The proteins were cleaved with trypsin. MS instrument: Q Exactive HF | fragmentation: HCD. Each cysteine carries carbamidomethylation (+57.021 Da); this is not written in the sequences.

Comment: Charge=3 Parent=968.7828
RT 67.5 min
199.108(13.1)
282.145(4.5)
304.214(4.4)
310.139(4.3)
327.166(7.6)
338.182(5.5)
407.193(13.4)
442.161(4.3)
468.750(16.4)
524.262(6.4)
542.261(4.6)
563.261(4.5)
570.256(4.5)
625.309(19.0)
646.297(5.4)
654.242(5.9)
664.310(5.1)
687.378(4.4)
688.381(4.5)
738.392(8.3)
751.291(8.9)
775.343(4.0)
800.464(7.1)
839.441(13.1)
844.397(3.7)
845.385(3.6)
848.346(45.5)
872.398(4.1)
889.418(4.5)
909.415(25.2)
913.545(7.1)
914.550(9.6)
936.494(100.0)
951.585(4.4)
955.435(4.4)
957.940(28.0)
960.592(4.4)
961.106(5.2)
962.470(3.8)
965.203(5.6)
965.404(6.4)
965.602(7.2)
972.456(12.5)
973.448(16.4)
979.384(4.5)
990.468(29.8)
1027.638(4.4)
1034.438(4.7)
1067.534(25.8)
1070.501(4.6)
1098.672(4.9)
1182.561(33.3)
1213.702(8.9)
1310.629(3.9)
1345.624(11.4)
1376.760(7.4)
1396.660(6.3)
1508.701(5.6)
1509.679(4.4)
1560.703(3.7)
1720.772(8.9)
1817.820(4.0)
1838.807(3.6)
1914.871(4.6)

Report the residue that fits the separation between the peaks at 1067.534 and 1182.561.
The distance between the peaks is 115.027, which fits the residue mass of aspartate (D), 115.027.

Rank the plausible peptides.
{"GAPTPFGNFTPPPDYYDMPTITWYR": 0.99}

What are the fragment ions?
mz,ion
936.49,y7
1182.56,y9
990.47,b10
957.94,y15++
1067.53,y8
909.42,y14++
625.31,y4
973.45,b10-NH3
468.75,y7++
407.19,internal PPPD
839.44,y6
199.11,internal PT
972.46,b10-H2O
1345.62,y10
1720.77,y13
751.29,internal PPDYYD
738.39,y5
327.17,b4
524.26,y3
1396.66,b14
654.24,internal PDYYD
338.18,y2
664.31,y10-H2O++
1914.87,y15
1070.50,b11-NH3
570.26,internal PPPDY
563.26,internal PFGNF
889.42,b9
310.14,internal PPD
442.16,internal DYY
872.40,b9-NH3
1817.82,y14
962.47,a10

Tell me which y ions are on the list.
y2, y3, y4, y5, y6, y7, y8, y9, y10, y13, y14 and y15.

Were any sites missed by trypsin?
No, none.

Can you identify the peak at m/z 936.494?
Identity of m/z 936.494: y7 - the last 7 residues (PTITWYR), charge 1+.